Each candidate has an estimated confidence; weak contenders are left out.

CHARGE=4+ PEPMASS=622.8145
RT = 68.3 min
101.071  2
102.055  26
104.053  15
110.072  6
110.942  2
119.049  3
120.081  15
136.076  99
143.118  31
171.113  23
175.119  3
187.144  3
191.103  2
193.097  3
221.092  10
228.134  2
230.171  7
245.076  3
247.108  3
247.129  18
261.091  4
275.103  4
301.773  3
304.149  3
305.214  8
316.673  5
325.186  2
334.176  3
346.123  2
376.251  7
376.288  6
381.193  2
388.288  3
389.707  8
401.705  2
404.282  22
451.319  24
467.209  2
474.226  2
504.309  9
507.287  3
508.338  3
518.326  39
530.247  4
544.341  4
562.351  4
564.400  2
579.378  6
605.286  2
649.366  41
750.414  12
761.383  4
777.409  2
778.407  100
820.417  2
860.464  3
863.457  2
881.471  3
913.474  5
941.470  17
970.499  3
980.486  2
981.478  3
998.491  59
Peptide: (+304.21)-AQFETIDYTEDEYQK(+304.21), probability 90%
PTMs: a TMTpro tag on the N-terminus and a TMTpro tag on K15 | Formula: C99[13C]14H168N20[15N]4O38 | Precursor mass error: -0.5 ppm | Cleavages seen: 5 of 14 | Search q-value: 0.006 | Neutral mass: 2487.229 Da | Order not fixed by the main ion series: F3-T5, I6-Y13
Assigned peaks: 101.071 = Imm-Q, 102.055 = Imm-E, 120.081 = Imm-F, 136.076 = Imm-Y, 305.214 = tag ion, 346.123 = int. TED, 376.251 = b1+, 451.319 = y1+, 504.309 = b2+, 562.351 = y2-NH3+, 579.378 = y2+, 863.457 = b5-H2O+, 881.471 = b5+

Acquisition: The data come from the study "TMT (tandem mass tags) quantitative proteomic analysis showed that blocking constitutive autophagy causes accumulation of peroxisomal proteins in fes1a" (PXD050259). The biological source of the sample is Arabidopsis thaliana. The sample was digested using trypsin. The mass spectrometer used was Q Exactive HF, with HCD as the fragmentation method.